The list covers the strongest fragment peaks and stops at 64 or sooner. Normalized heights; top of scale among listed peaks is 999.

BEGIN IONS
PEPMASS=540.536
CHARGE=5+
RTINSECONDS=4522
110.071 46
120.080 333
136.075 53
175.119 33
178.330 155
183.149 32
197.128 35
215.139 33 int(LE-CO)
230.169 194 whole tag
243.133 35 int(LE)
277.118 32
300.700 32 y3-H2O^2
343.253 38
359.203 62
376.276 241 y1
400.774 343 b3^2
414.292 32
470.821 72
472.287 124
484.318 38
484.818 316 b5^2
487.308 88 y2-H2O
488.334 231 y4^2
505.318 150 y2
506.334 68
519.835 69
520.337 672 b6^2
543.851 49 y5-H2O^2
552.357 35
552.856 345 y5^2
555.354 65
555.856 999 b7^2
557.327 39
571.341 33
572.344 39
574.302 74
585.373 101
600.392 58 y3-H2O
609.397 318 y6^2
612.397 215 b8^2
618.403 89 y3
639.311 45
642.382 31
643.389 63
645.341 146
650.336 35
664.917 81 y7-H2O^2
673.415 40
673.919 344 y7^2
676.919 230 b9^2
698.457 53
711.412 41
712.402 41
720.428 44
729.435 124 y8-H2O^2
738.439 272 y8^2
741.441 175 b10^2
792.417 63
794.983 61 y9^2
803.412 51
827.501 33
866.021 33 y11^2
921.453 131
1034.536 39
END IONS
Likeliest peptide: [TMT6plex]-K[TMT6plex]VNPAAALEELEK[TMT6plex]IEK[TMT6plex], probability 0.99
Modifications: a TMT 6/10/11-plex tag on the N-terminus, a TMT 6/10/11-plex tag on K1, a TMT 6/10/11-plex tag on K13 and a TMT 6/10/11-plex tag on K16 | Monoisotopic mass: 2697.6452 Da | Explained intensity: 70% | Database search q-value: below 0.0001 | Protein: U3 small nucleolar RNA-associated protein 14 homolog A (UTP14A, Q9BVJ6) | Neutral mass: 2697.644 Da

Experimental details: Sample: Homo sapiens. For digestion, trypsin was used. These are HCD spectra acquired on Orbitrap Fusion Lumos.